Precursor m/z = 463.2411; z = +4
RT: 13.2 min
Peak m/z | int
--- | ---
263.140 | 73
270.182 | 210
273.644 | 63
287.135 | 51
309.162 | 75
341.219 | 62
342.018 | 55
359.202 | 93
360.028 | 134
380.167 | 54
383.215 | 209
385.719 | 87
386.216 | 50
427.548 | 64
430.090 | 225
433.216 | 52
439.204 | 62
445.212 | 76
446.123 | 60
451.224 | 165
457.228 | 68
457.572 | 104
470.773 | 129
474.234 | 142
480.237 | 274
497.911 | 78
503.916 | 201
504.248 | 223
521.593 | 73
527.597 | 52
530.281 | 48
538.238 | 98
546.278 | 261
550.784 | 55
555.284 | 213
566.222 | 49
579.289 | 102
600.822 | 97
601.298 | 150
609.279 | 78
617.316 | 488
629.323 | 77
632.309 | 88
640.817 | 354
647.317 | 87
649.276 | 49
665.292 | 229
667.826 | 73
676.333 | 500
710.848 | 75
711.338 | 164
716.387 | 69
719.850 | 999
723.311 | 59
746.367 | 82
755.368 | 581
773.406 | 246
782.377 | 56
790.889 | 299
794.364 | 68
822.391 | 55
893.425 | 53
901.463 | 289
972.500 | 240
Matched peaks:
- y3, 383.215
- y4, 546.278
- y4^2, 273.644
- y5, 617.316
- y5^2, 309.162
- y6, 716.387
- y7, 773.406
- y8, 901.463
- y9, 972.500
- y10^2, 555.284
- y12^2, 640.817
- y12^3, 427.548
- y13^2, 676.333
- y13^3, 451.224
- y14^2, 719.850
- y14^3, 480.237
- y15^2, 755.368
- y15^3, 503.916
- y16^2, 790.889
- y16^3, 527.597
- b3, 270.182
- b4, 341.219
- y12-NH3^2, 632.309
- y13-NH3^2, 667.826
- y14-H2O^2, 710.848
- y14-NH3^2, 711.338
- y15-H2O^2, 746.367
- y16-NH3^2, 782.377
- internal ASAG, 287.135
- internal AGNH, 380.167
- y15^3 iso1, 504.248
Proposed sequence: GVIAASAGNHAQGVAYHAR
Confidence: secure
Modified residues: none
Formula: C79H124N28O24
Explained intensity: 70%
Protein: Threonine dehydratase (ilvA, Q1D012)
Location: 71-89
Species: Myxococcus xanthus
Order taken from the database: G1-I3, G8-N9, H17-R19

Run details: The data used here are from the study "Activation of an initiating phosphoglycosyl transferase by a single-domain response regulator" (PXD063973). Source organism: Myxococcus xanthus DK 1622. The sample: strain: DK1622 background; material: cells. Protease: trypsin. Note that the data were acquired on Orbitrap Exploris 480 with HCD fragmentation.